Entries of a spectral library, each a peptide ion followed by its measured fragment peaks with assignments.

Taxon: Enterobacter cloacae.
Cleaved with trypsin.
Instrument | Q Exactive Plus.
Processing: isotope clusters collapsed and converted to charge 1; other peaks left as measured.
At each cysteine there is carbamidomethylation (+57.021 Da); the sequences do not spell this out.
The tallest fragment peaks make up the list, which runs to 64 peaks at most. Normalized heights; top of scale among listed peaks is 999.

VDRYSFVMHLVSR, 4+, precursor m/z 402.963
116.070	100	?
120.081	520	immonium F
121.885	33	?
127.086	63	?
129.019	103	?
129.102	107	?
136.076	122	immonium Y
143.118	48	?
147.059	92	?
147.113	106	?
157.013	150	?
158.092	76	y1-NH3
159.113	60	?
169.086	54	?
173.353	34	?
175.054	119	?
175.119	499	y1
183.149	39	?
185.081	147	?
185.165	66	?
187.107	43	a2
217.036	43	?
217.137	56	?
245.127	64	y2-NH3
251.151	47	internal HL
255.108	45	?
259.154	78	?
262.150	116	y2
269.106	40	internal MH
288.204	80	?
301.659	40	?
303.178	64	?
361.221	262	y3
371.196	39	b3
404.945	145	?
407.207	73	internal RYS
419.995	345	?
465.582	73	y11^3
465.920	77	y11^3 isotope
474.303	605	y4
497.929	52	?
516.291	430	?
551.261	188	?
611.362	999	y5
621.311	63	b5
629.375	424	?
669.304	136	?
740.367	89	?
742.403	355	y6
768.371	347	b6
871.419	49	?
872.414	63	?
899.412	312	?
1208.006	55	?
1208.296	53	?
1509.771	707	y12
Confidence: 99%

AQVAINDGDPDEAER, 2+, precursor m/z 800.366
110.071	43	?
119.785	17	?
156.805	19	?
157.133	20	?
171.112	31	internal VA
175.119	100	y1
183.076	110	b2-NH3
200.103	660	b2
239.176	30	?
254.151	21	?
271.140	22	?
284.200	23	internal VAI
299.172	400	b3
325.188	20	?
327.167	42	?
342.215	20	a4
353.184	84	b4-NH3
355.071	33	?
370.209	296	b4
375.200	22	y3
468.672	19	?
483.294	56	b5
504.244	131	y4
716.322	999	y6
841.868	21	?
888.372	284	y8
1003.405	115	y9
1100.419	54	y10-NH3
1117.441	655	y10
1119.458	38	?
1230.531	262	y11
1301.558	376	y12
1400.624	81	y13
1401.647	37	?
Confidence: 99%

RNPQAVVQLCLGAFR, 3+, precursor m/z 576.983
120.081	109	immonium F
129.103	69	?
136.076	71	?
144.081	33	?
147.113	39	?
149.045	35	?
157.134	190	?
167.056	54	?
173.092	26	?
173.129	96	?
175.119	132	y1
185.129	162	?
185.165	31	?
197.129	60	?
199.181	29	?
201.124	80	?
214.156	30	?
215.139	79	?
221.085	65	?
228.135	51	?
239.095	234	?
242.151	28	internal LGA
243.134	51	?
248.636	36	b4^2
274.122	31	?
285.010	163	?
299.063	228	?
314.172	27	?
344.977	26	?
355.070	999	?
373.080	55	?
402.249	57	?
415.038	77	?
418.996	114	?
450.248	223	y4
496.263	59	b4
539.300	127	?
563.336	120	y5
567.301	407	b5
620.310	40	?
638.376	83	a6
666.371	450	b6
671.353	51	?
697.318	91	?
711.340	26	?
715.327	53	?
723.362	338	y6
737.441	51	a7
765.441	152	b7
836.446	260	y7
865.499	30	a8
893.500	169	b8
910.442	108	?
946.497	35	?
947.479	79	y8-NH3
963.450	31	?
964.508	227	y8
967.459	48	?
1011.502	48	?
1063.565	61	y9
1064.582	33	?
1292.635	42	?
1310.650	57	?
1439.677	65	?
Confidence: 99%

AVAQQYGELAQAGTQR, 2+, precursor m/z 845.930
129.102	24	?
136.076	35	immonium Y
143.118	149	a2
146.092	22	?
147.112	30	?
171.113	233	b2
175.118	71	y1
200.103	202	internal AQ
217.129	22	?
229.100	120	?
239.114	23	?
240.098	29	?
242.150	82	b3
257.126	96	internal QQ
259.176	66	?
260.198	72	?
264.132	24	?
292.132	29	internal QY
299.171	51	internal VAQ
303.177	30	y2
311.135	54	?
328.162	137	internal AQQ
342.185	87	?
360.195	19	?
370.209	78	b4
387.235	46	?
403.162	40	?
437.206	33	?
446.205	28	?
461.175	31	?
461.248	205	y4
481.245	38	b5-NH3
488.292	999	?
491.228	42	internal AQQY
492.245	40	?
498.269	56	b5
510.259	24	?
532.287	231	y5
586.254	93	?
589.222	42	?
603.318	46	?
643.313	79	b6-H2O
660.346	192	y6
661.337	106	b6
699.342	134	?
731.382	412	y7
735.332	19	?
781.473	105	?
793.358	30	?
802.473	19	?
803.457	18	?
827.429	217	y8-NH3
973.505	157	y9
1030.530	976	y10
1176.583	22	y11-NH3
1193.594	942	y11
1303.632	38	y12-H2O
1304.626	121	y12-NH3
1321.652	446	y12
1323.646	31	?
1431.710	125	y13-H2O
1433.692	37	?
1449.709	34	y13
1521.741	34	?
Confidence: 99%

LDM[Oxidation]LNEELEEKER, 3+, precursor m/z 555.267
120.082	120	?
129.103	408	?
136.076	182	?
138.055	94	?
143.118	145	?
147.113	130	?
155.082	79	?
157.134	73	?
171.150	169	?
175.120	374	y1
182.046	120	?
183.114	160	?
187.109	198	?
187.145	641	?
197.129	106	?
199.072	75	?
199.145	301	?
201.124	214	a2
215.140	454	?
228.135	83	?
229.119	195	b2
233.132	120	?
244.094	116	?
263.070	301	?
272.173	98	?
304.162	106	y2
376.154	165	b3
432.259	167	y3
443.239	162	?
522.257	234	y8-H2O^2
535.238	129	?
561.302	332	y4
672.337	91	y5-H2O
690.344	539	y5
702.302	74	?
731.371	128	?
745.372	113	?
785.325	79	?
795.384	291	?
797.373	98	b7-CH4SO
799.362	999	?
803.429	493	y6
830.439	182	?
840.397	84	?
856.376	86	?
894.455	303	?
897.414	110	?
912.450	155	?
932.471	344	y7
953.427	145	?
1061.515	401	y8
1064.468	179	?
1158.537	234	y9-NH3
1175.560	842	y9
1271.637	73	?
1288.646	609	y10
1354.673	125	?
1371.683	354	y11-CH4SO
1435.677	246	y11
1469.698	81	?
1486.710	515	y12-CH4SO
1550.709	351	y12
1581.783	158	?
1599.803	128	?
Confidence: 99%